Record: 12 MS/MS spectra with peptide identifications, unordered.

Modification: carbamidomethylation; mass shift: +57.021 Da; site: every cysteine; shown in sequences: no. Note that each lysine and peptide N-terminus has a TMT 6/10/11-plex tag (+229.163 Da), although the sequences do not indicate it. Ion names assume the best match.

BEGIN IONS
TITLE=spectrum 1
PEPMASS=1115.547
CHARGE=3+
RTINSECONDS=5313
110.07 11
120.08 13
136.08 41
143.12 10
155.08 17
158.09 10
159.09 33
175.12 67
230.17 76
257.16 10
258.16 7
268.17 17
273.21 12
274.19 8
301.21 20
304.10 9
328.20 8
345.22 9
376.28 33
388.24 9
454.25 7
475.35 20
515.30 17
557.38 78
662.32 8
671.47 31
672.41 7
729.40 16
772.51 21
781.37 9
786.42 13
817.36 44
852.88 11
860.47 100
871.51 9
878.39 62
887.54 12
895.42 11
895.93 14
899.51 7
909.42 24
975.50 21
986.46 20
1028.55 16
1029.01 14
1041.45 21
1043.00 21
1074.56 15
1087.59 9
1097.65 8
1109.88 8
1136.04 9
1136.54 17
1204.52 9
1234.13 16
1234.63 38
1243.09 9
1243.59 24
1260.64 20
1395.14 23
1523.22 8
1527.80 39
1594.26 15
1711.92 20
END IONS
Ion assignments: y1 +R at 175.12, y2 +V at 274.19, y3 +A at 345.22, y5 +VL at 557.38, y6 +D at 672.41, y8 +GM at 860.47, y9 +D at 975.50, y10 +V at 1074.56, y11 +W at 1260.64, y14 +PGI at 1527.80, y16 +AL at 1711.92, y22^2 at 1234.13, b1 +A at 301.21, b2 +S at 388.24, b4 +CN at 662.32, b6 +TD at 878.39, b7 +Y at 1041.45, b8 +Y at 1204.52, b12^2 at 817.36, b13^2 +A at 852.88, b14^2 +L at 909.42, b16^2 +PG at 986.46, b17^2 +I at 1043.00, b18^2 +W at 1136.04, b20^2 +VD at 1243.09, y1-NH3 at 158.09, y2-NH3 at 257.16, y3-NH3 at 328.20, y7-NH3 at 786.42, a1 at 273.21, p-NH3^3 at 1109.88, int PG at 155.08, int LPG at 268.17, int DGM at 304.10, int PGIW at 454.25, Y immonium at 136.08, W immonium at 159.09, cleaved tag at 230.17, b18^2 M+1 at 1136.54, y22^2 M+1 at 1234.63, b20^2 M+1 at 1243.59
Best match: ASCNTDYYTRGDALPGIWVDGMDVLAVR (confidence 0.99)
Modified residues: only the fixed ones
Calculated monoisotopic mass: 3343.6168 Da

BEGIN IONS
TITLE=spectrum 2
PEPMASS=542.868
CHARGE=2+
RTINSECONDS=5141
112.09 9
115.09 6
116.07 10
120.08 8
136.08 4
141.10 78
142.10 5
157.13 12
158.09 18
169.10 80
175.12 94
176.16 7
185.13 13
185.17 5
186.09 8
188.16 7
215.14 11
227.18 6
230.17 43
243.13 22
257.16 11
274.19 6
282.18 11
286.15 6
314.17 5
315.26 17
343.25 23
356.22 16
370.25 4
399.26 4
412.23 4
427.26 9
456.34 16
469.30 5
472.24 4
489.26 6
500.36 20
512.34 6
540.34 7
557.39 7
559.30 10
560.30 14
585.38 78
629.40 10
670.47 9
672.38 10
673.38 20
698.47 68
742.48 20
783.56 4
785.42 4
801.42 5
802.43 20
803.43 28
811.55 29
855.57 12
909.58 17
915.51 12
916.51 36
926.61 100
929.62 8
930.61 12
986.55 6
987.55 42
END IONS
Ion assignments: y1 +R at 175.12, y2 +V at 274.19, y4 +LL at 500.36, y5 +E at 629.40, y6 +I at 742.48, b1 +L at 343.25, b2 +I at 456.34, b3 +E at 585.38, b4 +L at 698.47, b5 +L at 811.55, y1-NH3 at 158.09, y2-NH3 at 257.16, y3-NH3 at 370.25, a1 at 315.26, a3 at 557.39, a4 at 670.47, a5 at 783.56, int IEL at 356.22, int IELL at 469.30, R-NH3 immonium at 112.09, cleaved tag at 230.17
Best match: LIELLVR (confidence 0.99)
Modified residues: only the fixed ones
Calculated monoisotopic mass: 1083.7219 Da

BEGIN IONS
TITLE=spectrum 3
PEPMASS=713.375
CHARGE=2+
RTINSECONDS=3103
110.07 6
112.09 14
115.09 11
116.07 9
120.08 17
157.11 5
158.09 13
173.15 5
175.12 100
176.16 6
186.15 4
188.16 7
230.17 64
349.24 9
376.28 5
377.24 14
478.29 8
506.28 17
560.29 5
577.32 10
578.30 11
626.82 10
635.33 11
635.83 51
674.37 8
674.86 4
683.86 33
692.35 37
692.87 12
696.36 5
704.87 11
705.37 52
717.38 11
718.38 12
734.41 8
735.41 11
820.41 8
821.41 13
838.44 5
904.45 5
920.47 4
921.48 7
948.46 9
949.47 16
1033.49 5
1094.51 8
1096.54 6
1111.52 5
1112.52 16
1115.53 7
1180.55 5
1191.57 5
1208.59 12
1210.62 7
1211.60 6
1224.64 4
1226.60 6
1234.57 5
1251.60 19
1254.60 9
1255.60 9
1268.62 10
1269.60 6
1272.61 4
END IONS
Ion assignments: y1 +R at 175.12, y3 +FR at 478.29, y5 +QQ at 734.41, y7 +AD at 920.47, b1 +F at 377.24, b2 +E at 506.28, b3 +A at 577.32, b4 +D at 692.35, b5 +Q at 820.41, b6 +Q at 948.46, y1-H2O at 157.11, y1-NH3 at 158.09, y5-NH3 at 717.38, a1 at 349.24, p-NH3^2 at 704.87, R-NH3 immonium at 112.09, F immonium at 120.08, cleaved tag at 230.17
Best match: FEADQQFRR (confidence 0.99)
Modified residues: only the fixed ones
Calculated monoisotopic mass: 1424.7364 Da

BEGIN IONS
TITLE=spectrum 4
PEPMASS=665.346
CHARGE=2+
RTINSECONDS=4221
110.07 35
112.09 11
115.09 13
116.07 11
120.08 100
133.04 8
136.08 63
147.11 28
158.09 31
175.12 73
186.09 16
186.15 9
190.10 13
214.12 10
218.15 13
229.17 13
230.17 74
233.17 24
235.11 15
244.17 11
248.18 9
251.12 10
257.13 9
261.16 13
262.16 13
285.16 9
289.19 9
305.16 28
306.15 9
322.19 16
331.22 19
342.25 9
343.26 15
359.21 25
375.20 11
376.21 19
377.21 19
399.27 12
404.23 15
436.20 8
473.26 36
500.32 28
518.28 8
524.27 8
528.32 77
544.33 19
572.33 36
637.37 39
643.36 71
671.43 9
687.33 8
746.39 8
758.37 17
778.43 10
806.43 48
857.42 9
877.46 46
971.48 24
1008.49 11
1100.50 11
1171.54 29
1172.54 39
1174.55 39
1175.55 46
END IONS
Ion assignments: y1 +R at 175.12, y2 +F at 322.19, y4 +AM at 524.27, y5 +Y at 687.33, y6 +A at 758.37, y8 +NV at 971.48, b1 +E at 359.21, b2 +N at 473.26, b3 +V at 572.33, b4 +A at 643.36, b5 +Y at 806.43, b6 +A at 877.46, y1-NH3 at 158.09, y2-NH3 at 305.16, y3-NH3 at 436.20, a1 at 331.22, a3 at 544.33, a5 at 778.43, int NV at 214.12, int AY at 235.11, int NVA at 285.16, int AYA at 306.15, R-NH3 immonium at 112.09, F immonium at 120.08, Y immonium at 136.08, cleaved tag at 230.17
Best match: ENVAYAMFR (confidence 0.99)
Modified residues: only the fixed ones
Calculated monoisotopic mass: 1328.6750 Da

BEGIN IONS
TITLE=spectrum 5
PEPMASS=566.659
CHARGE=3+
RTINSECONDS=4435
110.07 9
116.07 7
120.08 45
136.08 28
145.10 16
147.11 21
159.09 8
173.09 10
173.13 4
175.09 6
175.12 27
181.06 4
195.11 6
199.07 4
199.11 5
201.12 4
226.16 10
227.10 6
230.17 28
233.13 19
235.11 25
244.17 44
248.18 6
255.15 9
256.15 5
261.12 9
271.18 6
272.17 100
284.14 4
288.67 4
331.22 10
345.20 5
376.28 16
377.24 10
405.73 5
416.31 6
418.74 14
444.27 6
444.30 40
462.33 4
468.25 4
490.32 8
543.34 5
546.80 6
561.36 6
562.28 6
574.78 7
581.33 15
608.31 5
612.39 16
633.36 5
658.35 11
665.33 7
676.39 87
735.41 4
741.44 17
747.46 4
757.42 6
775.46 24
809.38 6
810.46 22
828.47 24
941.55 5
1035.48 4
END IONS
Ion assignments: y1 +R at 175.12, y2 +P at 272.17, y6 at 658.35, y7 +V at 757.42, b1 +T at 331.22, b2 +I at 444.30, b4 +PA at 612.39, b5 +E at 741.44, b6 +S at 828.47, b7 +L at 941.55, y2-NH3 at 255.15, b6-H2O at 810.46, a2 at 416.31, cleaved tag at 230.17
Best match: TIPAESLVALSDPR (confidence 0.99)
Modified residues: only the fixed ones
Calculated monoisotopic mass: 1696.9562 Da

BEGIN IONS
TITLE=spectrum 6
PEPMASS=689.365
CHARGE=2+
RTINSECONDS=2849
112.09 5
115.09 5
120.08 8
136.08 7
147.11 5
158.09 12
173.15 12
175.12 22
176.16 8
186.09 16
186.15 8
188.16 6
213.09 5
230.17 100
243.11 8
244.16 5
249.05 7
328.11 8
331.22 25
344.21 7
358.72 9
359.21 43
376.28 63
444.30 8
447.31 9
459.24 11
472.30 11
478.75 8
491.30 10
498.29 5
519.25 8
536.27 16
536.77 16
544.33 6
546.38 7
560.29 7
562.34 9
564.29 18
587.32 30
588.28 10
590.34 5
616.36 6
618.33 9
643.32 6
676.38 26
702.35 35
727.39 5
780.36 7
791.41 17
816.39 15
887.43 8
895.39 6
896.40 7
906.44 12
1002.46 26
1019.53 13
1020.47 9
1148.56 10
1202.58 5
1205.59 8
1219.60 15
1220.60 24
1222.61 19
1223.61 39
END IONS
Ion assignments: y1 +K at 376.28, y2 +D at 491.30, y3 +A at 562.34, y4 +N at 676.38, y5 +D at 791.41, y6 +D at 906.44, y7 +I at 1019.53, b1 +E at 359.21, b2 +I at 472.30, b3 +D at 587.32, b4 +D at 702.35, b5 +N at 816.39, b6 +A at 887.43, b7 +D at 1002.46, y3-H2O at 544.33, a1 at 331.22, a2 at 444.30, cleaved tag at 230.17
Best match: EIDDNADK (confidence 0.99)
Modified residues: only the fixed ones
Calculated monoisotopic mass: 1376.7189 Da

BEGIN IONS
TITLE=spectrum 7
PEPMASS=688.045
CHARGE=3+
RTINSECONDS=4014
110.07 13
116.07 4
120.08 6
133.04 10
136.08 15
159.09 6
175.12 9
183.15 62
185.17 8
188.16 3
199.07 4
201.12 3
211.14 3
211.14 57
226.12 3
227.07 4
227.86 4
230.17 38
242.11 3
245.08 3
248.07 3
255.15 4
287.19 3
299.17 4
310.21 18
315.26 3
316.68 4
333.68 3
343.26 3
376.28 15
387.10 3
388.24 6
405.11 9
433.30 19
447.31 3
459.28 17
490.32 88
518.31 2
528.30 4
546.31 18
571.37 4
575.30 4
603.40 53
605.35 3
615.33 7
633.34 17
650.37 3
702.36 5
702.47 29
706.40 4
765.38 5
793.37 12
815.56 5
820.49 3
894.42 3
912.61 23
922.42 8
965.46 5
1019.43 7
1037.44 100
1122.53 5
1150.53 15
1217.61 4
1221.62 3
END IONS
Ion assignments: y1 +K at 376.28, y2 +G at 433.30, y3 +G at 490.32, y4 +I at 603.40, y5 +V at 702.47, y6 +I at 815.56, y7 +P at 912.61, b1 +G at 287.19, b2 +T at 388.24, b3 +A at 459.28, b4 +S at 546.31, b5 +S at 633.34, b6 +C at 793.37, b7 +E at 922.42, b8 +D at 1037.44, b9 +I at 1150.53, y11-H2O^2 at 706.40, b4-H2O at 528.30, b5-H2O at 615.33, b8-H2O at 1019.43, a4 at 518.31, a5 at 605.35, a6 at 765.38, a7 at 894.42, a9 at 1122.53, int IP-CO at 183.15, int IP at 211.14, int ED-H2O at 227.07, int ED at 245.08, int SC at 248.07, int PIV at 310.21, int CED-H2O at 387.10, int CED at 405.11, C(cam) immonium at 133.04, cleaved tag at 230.17
Best match: GTASSCEDIPIVIGGK (confidence 0.99)
Modified residues: only the fixed ones
Calculated monoisotopic mass: 2061.1182 Da

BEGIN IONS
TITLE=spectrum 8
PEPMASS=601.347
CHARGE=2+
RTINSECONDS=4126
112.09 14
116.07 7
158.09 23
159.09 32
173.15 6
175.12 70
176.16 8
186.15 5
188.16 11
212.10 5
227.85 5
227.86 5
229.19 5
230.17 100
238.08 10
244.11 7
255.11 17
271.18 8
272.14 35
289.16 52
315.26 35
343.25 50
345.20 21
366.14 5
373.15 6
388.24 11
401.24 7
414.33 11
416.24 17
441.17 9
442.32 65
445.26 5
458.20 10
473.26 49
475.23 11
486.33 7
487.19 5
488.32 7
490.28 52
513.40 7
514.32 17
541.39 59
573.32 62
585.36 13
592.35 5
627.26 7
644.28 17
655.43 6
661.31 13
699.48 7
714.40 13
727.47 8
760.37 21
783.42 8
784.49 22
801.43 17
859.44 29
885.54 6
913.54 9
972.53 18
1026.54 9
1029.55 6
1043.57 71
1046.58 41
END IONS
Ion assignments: y1 +R at 175.12, y2 +N at 289.16, y4 +GE at 475.23, y5 +W at 661.31, y6 +V at 760.37, y7 +V at 859.44, b1 +L at 343.25, b2 +V at 442.32, b3 +V at 541.39, b4 +W at 727.47, b5 +G at 784.49, b6 +E at 913.54, y1-NH3 at 158.09, y2-NH3 at 272.14, y4-NH3 at 458.20, y5-NH3 at 644.28, a1 at 315.26, a2 at 414.33, a3 at 513.40, a4 at 699.48, a6 at 885.54, p-H2O^2 at 592.35, int WG at 244.11, int WGE at 373.15, int WGEN at 487.19, R-NH3 immonium at 112.09, W immonium at 159.09, cleaved tag at 230.17
Best match: LVVWGENR (confidence 0.99)
Modified residues: only the fixed ones
Calculated monoisotopic mass: 1200.6818 Da

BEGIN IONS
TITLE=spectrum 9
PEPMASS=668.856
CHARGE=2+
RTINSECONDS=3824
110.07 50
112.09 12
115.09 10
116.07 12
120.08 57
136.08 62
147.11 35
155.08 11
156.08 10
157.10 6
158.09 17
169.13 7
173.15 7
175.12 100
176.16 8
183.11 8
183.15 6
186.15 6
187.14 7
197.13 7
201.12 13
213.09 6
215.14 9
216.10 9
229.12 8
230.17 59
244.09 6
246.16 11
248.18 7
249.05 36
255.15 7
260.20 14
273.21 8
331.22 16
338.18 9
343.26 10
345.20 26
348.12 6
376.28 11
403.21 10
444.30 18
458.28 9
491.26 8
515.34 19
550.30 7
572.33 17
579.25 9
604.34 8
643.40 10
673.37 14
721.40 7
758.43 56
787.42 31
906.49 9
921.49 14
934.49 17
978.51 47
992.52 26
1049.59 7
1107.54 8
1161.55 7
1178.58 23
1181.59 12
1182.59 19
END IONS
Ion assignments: y1 +R at 175.12, y4 +FID at 550.30, y8 at 992.52, b1 +D at 345.20, b2 +L at 458.28, b3 +N at 572.33, b4 +T at 673.37, b5 +N at 787.42, b6 +F at 934.49, y1-NH3 at 158.09, a6 at 906.49, R-NH3 immonium at 112.09, F immonium at 120.08, cleaved tag at 230.17
Best match: DLNTNFIDR (confidence 0.99)
Modified residues: only the fixed ones
Calculated monoisotopic mass: 1335.6986 Da

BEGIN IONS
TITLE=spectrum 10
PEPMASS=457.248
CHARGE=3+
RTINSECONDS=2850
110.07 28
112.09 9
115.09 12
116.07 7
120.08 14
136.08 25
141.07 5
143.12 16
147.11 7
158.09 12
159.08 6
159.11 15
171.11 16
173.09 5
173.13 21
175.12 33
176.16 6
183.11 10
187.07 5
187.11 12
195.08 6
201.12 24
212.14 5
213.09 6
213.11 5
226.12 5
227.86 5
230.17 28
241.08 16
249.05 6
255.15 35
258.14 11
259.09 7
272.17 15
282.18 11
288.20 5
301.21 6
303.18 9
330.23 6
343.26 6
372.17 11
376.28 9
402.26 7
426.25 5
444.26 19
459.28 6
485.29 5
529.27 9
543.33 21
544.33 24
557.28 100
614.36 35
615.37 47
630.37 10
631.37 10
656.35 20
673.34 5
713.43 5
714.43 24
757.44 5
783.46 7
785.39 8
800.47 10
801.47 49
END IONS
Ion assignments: y1 +R at 175.12, y2 +Q at 303.18, y4 +PE at 529.27, b1 +A at 301.21, b2 +T at 402.26, b4 +ID at 630.37, y1-NH3 at 158.09, R-NH3 immonium at 112.09, cleaved tag at 230.17
Best match: ATIDPNPEQR (confidence 0.90)
Modified residues: only the fixed ones
Calculated monoisotopic mass: 1368.7200 Da

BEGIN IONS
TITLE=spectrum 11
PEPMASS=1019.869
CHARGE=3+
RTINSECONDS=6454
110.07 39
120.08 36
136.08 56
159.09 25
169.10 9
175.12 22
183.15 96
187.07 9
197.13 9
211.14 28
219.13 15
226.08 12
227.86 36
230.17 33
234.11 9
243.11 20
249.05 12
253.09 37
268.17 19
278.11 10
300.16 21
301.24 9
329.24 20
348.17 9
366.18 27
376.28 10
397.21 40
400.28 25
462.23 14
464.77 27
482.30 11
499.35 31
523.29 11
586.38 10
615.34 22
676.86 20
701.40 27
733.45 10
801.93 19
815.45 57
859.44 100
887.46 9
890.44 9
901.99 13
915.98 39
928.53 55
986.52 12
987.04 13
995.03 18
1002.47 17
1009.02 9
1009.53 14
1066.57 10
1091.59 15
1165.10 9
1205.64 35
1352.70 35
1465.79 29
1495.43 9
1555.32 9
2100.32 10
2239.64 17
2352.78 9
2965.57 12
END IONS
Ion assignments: y2 +LS at 219.13, y6 at 615.34, b1 +V at 329.24, b2 +A at 400.28, b3 +V at 499.35, b4 +S at 586.38, b5 +D at 701.40, b6 +N at 815.45, b7 +L at 928.53, b8 +Y at 1091.59, b9 +N at 1205.64, b10 +F at 1352.70, b11 +I at 1465.79, b12^2 +H at 801.93, b13^2 +D at 859.44, b14^2 +L at 915.98, b15^2 +W at 1009.02, a1 at 301.24, int AP at 169.10, int PI-CO at 183.15, int GE at 187.07, int PI at 211.14, int QN at 243.11, int HD at 253.09, int PIG at 268.17, int YN at 278.11, int IGE at 300.16, int IHD at 366.18, int PIGE at 397.21, H immonium at 110.07, F immonium at 120.08, Y immonium at 136.08, W immonium at 159.09, cleaved tag at 230.17, b15^2 M+1 at 1009.53
Best match: VAVSDNLYNFIHDLWLQNAPIGELS (confidence 0.99)
Modified residues: only the fixed ones
Calculated monoisotopic mass: 3056.5810 Da

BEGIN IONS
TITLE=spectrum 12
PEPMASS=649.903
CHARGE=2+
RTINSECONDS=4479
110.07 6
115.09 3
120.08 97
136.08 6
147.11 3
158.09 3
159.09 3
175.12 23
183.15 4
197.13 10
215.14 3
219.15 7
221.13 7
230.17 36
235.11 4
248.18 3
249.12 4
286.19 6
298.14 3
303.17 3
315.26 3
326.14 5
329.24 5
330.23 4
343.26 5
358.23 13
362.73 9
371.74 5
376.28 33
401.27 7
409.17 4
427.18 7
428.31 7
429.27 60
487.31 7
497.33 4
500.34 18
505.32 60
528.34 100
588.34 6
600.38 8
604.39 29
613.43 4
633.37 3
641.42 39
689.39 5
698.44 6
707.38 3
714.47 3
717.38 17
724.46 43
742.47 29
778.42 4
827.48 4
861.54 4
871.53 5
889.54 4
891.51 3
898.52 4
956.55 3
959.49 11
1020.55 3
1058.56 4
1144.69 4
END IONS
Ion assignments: y1 +R at 175.12, y6 at 600.38, y9 +IQD at 956.55, b1 +I at 343.26, b6 at 827.48, b7 +A at 898.52, y1-NH3 at 158.09, a1 at 315.26, cleaved tag at 230.17
Best match: IIQDGAALLR (confidence 0.90)
Modified residues: only the fixed ones
Calculated monoisotopic mass: 1297.7921 Da

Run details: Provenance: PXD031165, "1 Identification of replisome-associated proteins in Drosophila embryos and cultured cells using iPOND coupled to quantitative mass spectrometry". Species of origin: Drosophila melanogaster. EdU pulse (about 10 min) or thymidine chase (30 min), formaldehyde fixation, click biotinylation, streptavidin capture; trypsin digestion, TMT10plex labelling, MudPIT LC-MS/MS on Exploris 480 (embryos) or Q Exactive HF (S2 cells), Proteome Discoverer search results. The sample: extract: iPOND streptavidin pull-down of EdU-labelled nascent chromatin; multiplexed conditions: EdU pulse and thymidine chase replicates. Digest: trypsin. Peptide fragmentation: HCD.